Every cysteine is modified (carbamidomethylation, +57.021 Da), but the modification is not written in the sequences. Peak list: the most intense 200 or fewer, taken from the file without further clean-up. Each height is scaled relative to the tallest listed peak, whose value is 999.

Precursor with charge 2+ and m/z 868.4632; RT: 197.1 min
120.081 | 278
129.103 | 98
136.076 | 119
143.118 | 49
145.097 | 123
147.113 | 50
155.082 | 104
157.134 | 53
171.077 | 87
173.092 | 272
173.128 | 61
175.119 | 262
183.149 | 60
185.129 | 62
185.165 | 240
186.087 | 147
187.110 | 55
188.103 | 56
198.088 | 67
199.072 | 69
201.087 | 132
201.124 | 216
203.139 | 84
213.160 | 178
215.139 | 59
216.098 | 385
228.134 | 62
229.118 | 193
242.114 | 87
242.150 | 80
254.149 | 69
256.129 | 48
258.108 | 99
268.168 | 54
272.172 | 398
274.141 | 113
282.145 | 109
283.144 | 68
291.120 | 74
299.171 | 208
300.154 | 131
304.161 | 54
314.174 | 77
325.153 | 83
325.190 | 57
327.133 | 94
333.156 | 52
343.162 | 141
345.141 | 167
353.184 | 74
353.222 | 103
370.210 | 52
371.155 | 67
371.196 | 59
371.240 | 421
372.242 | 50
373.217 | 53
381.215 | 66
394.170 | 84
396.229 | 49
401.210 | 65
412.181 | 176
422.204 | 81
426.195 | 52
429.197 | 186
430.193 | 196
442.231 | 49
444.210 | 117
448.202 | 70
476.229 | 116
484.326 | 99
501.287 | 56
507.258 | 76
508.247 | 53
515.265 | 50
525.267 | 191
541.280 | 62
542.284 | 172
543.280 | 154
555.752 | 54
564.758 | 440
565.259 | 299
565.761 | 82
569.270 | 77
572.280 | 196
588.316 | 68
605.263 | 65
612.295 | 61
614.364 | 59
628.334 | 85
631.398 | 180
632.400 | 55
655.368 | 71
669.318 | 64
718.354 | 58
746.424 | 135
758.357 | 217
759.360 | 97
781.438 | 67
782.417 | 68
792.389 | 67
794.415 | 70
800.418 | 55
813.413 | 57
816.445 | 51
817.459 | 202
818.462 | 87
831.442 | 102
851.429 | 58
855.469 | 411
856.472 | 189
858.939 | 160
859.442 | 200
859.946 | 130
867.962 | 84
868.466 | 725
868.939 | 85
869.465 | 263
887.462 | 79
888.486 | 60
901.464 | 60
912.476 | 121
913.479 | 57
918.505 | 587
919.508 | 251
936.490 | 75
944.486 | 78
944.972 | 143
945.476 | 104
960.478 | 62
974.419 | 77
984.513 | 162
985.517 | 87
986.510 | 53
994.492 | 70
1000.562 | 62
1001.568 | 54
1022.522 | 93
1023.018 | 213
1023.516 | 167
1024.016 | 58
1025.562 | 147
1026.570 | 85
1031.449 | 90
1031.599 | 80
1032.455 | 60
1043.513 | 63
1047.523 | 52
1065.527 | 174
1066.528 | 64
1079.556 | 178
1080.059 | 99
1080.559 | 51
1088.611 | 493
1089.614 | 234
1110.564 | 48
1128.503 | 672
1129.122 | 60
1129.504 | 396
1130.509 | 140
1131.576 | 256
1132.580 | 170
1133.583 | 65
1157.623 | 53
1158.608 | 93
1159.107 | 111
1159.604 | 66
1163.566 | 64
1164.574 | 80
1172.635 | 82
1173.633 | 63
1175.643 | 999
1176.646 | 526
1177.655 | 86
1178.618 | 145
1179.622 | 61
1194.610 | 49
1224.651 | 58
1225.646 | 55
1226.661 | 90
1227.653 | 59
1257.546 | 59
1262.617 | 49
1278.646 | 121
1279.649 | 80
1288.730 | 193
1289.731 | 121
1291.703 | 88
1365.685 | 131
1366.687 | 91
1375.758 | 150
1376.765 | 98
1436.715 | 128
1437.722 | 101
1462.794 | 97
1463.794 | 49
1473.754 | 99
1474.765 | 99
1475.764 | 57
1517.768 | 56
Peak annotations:
120.081,F immonium
145.097,a2
155.082,b2-H2O
173.092,b2
175.119,y1
256.129,b3-H2O
274.141,b3
343.162,b4-H2O
371.240,y3
372.242,y3 isotope
430.193,b5-H2O
448.202,b5
484.326,y4
543.280,b6-H2O
588.316,y11++
614.364,y5-NH3
631.398,y5
632.400,y5 isotope
746.424,y6
782.417,y15++
800.418,b9-H2O
817.459,y7
818.462,y7 isotope
868.466,precursor++
901.464,b10-H2O
918.505,y8
919.508,y8 isotope
1031.599,y9
1088.611,y10
1089.614,y10 isotope
1157.623,y11-H2O
1158.608,y11-NH3
1159.604,y11-NH3 isotope
1175.643,y11
1176.646,y11 isotope
1177.655,y11 2nd isotope
1288.730,y12
1289.731,y12 isotope
1365.685,b14
1366.687,b14 isotope
1375.758,y13
1376.765,y13 isotope
1462.794,y14
1463.794,y14 isotope
Match: TATSSISGITADFLPVR
Posterior probability: 0.99
Modified residues: none; Chemical formula: C76H126N20O26; Monoisotopic mass: 1734.9152 Da; Precursor mass error: -1.9 ppm; Intensity explained: 33%; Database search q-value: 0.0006; Precursor neutral mass: 1734.912 Da

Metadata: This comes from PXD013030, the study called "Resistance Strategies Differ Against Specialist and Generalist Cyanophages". Experimental condition: organism: Synechococcus; treatment: cyanophage infection. Digestion: trypsin. Spectra were recorded on Q Exactive using HCD fragmentation.